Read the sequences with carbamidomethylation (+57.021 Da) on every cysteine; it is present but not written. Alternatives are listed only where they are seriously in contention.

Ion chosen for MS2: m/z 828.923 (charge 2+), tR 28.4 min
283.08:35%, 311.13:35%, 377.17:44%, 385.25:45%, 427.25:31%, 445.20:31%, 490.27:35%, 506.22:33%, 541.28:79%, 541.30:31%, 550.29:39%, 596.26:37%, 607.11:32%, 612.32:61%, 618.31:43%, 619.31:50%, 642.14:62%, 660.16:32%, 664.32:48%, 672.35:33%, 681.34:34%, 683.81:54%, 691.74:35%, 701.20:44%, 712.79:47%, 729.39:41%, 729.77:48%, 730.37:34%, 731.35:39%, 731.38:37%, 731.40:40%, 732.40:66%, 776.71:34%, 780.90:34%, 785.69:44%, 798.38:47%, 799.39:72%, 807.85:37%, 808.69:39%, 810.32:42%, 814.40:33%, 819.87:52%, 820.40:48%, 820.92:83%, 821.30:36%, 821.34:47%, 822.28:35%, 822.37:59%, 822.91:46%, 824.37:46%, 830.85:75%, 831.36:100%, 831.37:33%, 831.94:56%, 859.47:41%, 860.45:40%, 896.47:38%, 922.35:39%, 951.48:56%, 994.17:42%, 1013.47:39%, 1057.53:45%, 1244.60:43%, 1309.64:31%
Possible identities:
1. VVDVQEQQLQISDR, 90%
Modified residues: none
Chemical formula: C69H117N21O26
Matched intensity: 14%
Cleavages seen: 8 of 13
Observed mass: 1655.831 Da
Termini: one end was not made by the enzyme
Residues whose order the peaks leave open: V1-D3, E6-Q7, S12-R14
Labelled peaks:
377.17,y3
490.27,y4
541.30,b5
618.31,y5
672.35,y11²⁺
731.40,y6
798.38,b7
820.40,precursor-NH3²⁺
859.47,y7
1244.60,y10

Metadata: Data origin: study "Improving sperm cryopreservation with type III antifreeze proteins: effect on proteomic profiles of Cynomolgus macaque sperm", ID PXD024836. The sample: organism: Macaca fascicularis; material: sperm. Enzyme: trypsin. The spectra were recorded on timsTOF Pro.